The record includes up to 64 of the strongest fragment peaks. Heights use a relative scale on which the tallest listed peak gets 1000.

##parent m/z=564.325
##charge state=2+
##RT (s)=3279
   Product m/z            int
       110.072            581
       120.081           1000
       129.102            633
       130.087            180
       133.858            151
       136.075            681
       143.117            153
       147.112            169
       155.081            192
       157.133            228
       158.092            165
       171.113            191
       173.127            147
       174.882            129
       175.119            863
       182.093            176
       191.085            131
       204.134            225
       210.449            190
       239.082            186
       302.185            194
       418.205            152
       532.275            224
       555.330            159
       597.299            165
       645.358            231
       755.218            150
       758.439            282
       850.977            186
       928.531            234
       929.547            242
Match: QAAVLILEDR [99%]
Molecular formula: C49H86N14O16
Monoisotopic mass: 1126.6346 Da
Matched intensity: 27%
Bond coverage: 5 of 9
Organism: Phaeodactylum tricornutum
Order taken from the database: Q1-A2, A3-V4, L7-D9
Marked peaks:
175.12: y1
758.44: y6
928.53: y8
645.36: y5
532.28: y4
182.09: b2-H2O
158.09: y1-NH3
555.33: precursor-H2O 2+

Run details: Species of origin: Phaeodactylum tricornutum. Recorded for this sample: strain: Pt1 CCMP2561; material: cells; time: 7 days. The sample was digested using trypsin. The fragmentation method was HCD, and the measurements were made on Q Exactive HF.